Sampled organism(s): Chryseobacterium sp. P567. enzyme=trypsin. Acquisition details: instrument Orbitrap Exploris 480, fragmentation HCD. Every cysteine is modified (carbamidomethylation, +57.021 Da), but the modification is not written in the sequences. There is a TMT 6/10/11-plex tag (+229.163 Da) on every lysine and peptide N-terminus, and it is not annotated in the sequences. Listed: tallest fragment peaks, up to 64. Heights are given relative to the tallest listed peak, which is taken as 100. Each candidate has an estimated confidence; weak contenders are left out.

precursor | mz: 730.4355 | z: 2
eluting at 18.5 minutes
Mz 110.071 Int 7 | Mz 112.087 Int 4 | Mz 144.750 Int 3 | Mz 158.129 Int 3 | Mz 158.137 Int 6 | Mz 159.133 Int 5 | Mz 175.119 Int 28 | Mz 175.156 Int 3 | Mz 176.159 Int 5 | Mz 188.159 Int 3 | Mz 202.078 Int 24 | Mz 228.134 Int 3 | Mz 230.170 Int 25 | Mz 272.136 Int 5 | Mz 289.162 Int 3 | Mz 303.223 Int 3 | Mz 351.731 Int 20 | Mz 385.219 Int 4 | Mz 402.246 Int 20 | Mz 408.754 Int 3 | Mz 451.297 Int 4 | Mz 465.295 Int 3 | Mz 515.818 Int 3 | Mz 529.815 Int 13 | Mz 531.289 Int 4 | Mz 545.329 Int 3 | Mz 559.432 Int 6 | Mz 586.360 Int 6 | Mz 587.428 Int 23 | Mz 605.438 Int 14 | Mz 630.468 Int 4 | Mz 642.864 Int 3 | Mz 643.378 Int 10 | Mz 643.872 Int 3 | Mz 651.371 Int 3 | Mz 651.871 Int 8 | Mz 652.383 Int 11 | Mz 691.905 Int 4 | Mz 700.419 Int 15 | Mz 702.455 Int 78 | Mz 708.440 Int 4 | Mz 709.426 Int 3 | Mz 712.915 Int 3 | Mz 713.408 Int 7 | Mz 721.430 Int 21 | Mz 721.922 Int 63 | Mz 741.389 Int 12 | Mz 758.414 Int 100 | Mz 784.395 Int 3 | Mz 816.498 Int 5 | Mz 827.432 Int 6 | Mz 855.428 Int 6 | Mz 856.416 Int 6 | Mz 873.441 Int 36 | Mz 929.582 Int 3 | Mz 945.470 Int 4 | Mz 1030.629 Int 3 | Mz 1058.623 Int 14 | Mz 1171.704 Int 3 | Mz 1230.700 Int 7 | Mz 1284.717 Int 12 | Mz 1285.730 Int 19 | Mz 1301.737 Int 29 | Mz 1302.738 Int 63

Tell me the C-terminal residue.
Arginine, i.e. R.

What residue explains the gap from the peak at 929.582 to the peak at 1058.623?
A gap of 129.041 fits glutamate (E), residue mass 129.043.

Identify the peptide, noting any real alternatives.
KN(+0.98)NIELNR (firm)

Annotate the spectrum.
imm R-NH3 (112.087), y1 (175.119), int. NI (228.134), whole tag (230.170), y2-NH3 (272.136), y2 (289.162), y3-NH3 (385.219), y3 (402.246), b4++ (465.295), b5++ (529.815), y4 (531.289), a1 (559.432), b6++ (586.360), b1 (587.428), b7++ (643.378), b2 (702.455), prec-H2O++ (721.430), prec-NH3++ (721.922), y6-NH3 (741.389), y6 (758.414), b3 (816.498), y7-H2O (855.428), y7-NH3 (856.416), y7 (873.441), b4 (929.582), a5 (1030.629), b5 (1058.623), b6 (1171.704)